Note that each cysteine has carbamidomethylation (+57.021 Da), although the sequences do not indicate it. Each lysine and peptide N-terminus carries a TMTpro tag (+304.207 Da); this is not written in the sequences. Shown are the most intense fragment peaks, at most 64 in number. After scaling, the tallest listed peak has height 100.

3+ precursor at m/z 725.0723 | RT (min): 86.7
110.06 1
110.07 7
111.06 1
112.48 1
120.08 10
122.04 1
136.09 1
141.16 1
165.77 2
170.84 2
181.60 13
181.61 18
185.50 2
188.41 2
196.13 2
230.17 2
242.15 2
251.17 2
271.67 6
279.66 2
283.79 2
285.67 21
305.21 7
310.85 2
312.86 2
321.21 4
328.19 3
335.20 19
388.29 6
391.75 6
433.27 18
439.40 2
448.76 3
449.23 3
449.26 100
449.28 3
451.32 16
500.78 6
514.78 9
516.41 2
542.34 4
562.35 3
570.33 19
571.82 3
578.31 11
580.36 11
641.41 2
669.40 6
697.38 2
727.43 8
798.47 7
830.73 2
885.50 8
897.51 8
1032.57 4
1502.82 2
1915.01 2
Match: QHVLDMLFSAFEK (confidence 99%)
Formula: C88[13C]14H159N19[15N]4O26S
Monoisotopic mass: 2172.1898 Da
Explained intensity: 71%
Protein match: General transcription factor IIF subunit 2 (Gtf2f2, Q8R0A0)
Location: 181-193
Protein's organism: Mus musculus
Stretches of unproven order: none
Marked peaks: 451.32 y1+, 580.36 y2+, 727.43 y3+, 798.47 y4+, 885.50 y5+, 1032.57 y6+, 433.27 b1+, 570.33 b2+, 285.67 b2++, 669.40 b3+, 335.20 b3++, 391.75 b4++, 897.51 b5+, 449.26 b5++, 514.78 b6++, 562.35 y2-H2O+, 542.34 a2+, 641.41 a3+, 328.19 int VLD, 110.07 immonium H, 120.08 immonium F, 305.21 tag ion

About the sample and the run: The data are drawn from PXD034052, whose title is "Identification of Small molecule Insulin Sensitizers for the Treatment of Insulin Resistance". The sample analysed here came from Mus musculus. The sample: multiplex: pooled TMTpro-16plex channels of mixed experimental conditions. The protease used was trypsin. Fragmentation: HCD; instrument: Orbitrap Eclipse.